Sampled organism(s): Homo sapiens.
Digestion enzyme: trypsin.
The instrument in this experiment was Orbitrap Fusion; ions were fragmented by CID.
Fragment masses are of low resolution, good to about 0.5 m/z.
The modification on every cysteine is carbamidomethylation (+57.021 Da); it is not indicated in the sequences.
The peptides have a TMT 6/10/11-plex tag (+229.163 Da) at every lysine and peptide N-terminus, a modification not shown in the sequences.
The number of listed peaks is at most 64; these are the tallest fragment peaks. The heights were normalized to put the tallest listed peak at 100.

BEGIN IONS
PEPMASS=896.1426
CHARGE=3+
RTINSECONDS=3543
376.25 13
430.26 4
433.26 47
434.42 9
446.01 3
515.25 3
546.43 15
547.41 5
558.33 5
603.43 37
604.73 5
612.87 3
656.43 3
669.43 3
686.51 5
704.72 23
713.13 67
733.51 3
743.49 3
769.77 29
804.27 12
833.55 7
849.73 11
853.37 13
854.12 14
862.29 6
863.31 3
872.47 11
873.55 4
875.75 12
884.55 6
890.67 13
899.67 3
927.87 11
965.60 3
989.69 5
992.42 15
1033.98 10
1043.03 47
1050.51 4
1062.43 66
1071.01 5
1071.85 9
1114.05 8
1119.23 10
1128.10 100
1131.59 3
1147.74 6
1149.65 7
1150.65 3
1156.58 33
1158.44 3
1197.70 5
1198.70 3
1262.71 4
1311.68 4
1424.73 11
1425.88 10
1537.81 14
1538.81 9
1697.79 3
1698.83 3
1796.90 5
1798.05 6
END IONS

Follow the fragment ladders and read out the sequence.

The precursor appears at m/z 896.1426 with charge 3+; its neutral mass is 2685.406 Da.

y series, C-terminal residue first, counted from water plus a proton (19.018):
y1 376.25: +357.23 = K(+229.16)
y2 433.26: +57.01 = G
y3 546.43: +113.17 = L/I
y4 603.43: +57.00 = G
y5 704.72: +101.29 = T
y6 833.55: +128.83 = E
y(n) 989.69: +156.14 = tentatively R, or G + V, order unknown
y(n) 1149.65: +159.96 = C(+57.02)
y(n) 1262.71: +113.06 = L/I
What remains between the final y ion and the whole peptide (MH+)? 1423.70 = an open gap

Reading the b ions from the N-terminus, with a proton (1.007) as the start:
b2 430.26: +429.25 = tentatively A + E, or L/I + S, or T + V, after taking off the terminal +229.16, order unknown
b3 558.33: +128.07 = Q
b5 743.49: +185.16 = tentatively A + N, or G + Q, order unknown
b7 1050.51: +307.02 = tentatively C(+57.02) + F, or C(+57.02) + M(+15.99), order unknown
b8 1197.70: +147.19 = F
b9 1311.68: +113.98 = N
b10 1424.73: +113.05 = L/I
b11 1537.81: +113.08 = L/I
b12 1697.79: +159.98 = C(+57.02)

Combined: <gap 429.25>Q<gap 185.16><gap 307.02>FNLLC<gap 156.14>ETGLGK. These steps give only the mass of each gap. L stands for leucine or isoleucine, which have the same mass.

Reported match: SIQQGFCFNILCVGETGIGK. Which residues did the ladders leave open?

[TMT6plex]-SI weighs 429.279, for the gap of 429.25.
QG weighs 185.080, for the gap of 185.16.
FC[Carbamidomethyl] weighs 307.099, for the gap of 307.02.
VG weighs 156.090, for the gap of 156.14.
Whole peptide: calculated 2685.402 Da, measured 2685.406.

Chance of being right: 99%
Matched peaks: y1+ 376.25, y2+ 433.26, y3+ 546.43, y4+ 603.43, y5+ 704.72, y6+ 833.55, y8+ 989.69, y9+ 1149.65, y10+ 1262.71, b2+ 430.26, b3+ 558.33, b5+ 743.49, b7+ 1050.51, b8+ 1197.70, b9+ 1311.68, b10+ 1424.73, b10++ 713.13, b11+ 1537.81, b11++ 769.77, b12+ 1697.79, b12++ 849.73, b14++ 927.87, b17++ 1071.01, y9-H2O+ 1131.59, b4-NH3+ 669.43, b17-H2O++ 1062.43, b6-H2O+ or y7-H2O+ 872.47, b16-H2O++ or b16-NH3++ 1033.98, y2+ 13C 434.42, y3+ 13C 547.41, y9+ 13C 1150.65, b8+ 13C 1198.70, b10+ 13C 1425.88, b11+ 13C 1538.81, b12+ 13C 1698.83